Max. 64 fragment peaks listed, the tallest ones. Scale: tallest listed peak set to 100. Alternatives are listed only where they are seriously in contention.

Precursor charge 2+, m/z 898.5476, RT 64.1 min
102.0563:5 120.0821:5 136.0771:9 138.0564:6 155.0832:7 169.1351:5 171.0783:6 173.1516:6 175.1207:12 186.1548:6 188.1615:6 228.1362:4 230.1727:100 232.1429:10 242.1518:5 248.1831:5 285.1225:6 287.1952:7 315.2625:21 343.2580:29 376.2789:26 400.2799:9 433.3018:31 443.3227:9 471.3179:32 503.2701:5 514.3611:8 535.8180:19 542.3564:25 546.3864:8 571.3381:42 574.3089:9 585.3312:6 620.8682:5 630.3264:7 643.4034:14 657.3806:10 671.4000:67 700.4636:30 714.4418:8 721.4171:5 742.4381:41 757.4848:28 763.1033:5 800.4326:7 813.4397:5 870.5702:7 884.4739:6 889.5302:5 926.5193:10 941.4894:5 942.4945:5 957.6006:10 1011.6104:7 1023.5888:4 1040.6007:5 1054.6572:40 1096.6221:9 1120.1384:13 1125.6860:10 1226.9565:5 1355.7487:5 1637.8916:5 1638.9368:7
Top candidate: (tmt)-LQAEAPSLGPGLGK(tmt)
Match confidence: 0.99
PTMs: a TMT 6/10/11-plex tag on the N-terminus and a TMT 6/10/11-plex tag on K14
Calculated monoisotopic mass: 1795.0609 Da
Precursor error: +11.0 ppm
Explained intensity: 66%
Backbone bonds with an ion: 12 of 13
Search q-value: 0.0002
From protein: Collagen alpha-1(XVII) chain (Col17a1, Q07563)
Neutral mass: 1795.081 Da
Order not fixed by the main ion series: P10-G11
Interpreted peaks: y1 +K(tmt) = 376.2789, y2 +G = 433.3018, y3 +L = 546.3864, y5 +PG = 700.4636, y6 +G = 757.4848, y7 +L = 870.5702, y8 +S = 957.6006, y9 +P = 1054.6572, y10 +A = 1125.6860, b1 +(tmt)-L = 343.2580, b2 +Q = 471.3179, b3 +A = 542.3564, b4 +E = 671.4000, b5 +A = 742.4381, b7 +PS = 926.5193, b9 +LG = 1096.6221, a1 = 315.2625, a2 = 443.3227, a3 = 514.3611, a4 = 643.4034, a5 = 714.4418, int GP = 155.0832, int GLG = 228.1362, immonium E = 102.0563, whole tag = 230.1727

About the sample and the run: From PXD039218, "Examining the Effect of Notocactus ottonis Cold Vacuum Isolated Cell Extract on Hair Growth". Recorded for this sample: organism: Mus musculus; material: skin; treatment: vehicle (propylene glycol, ethanol, water); time: 1 week; fraction: 4. Digest: trypsin. Fragmentation: HCD; instrument: Q Exactive.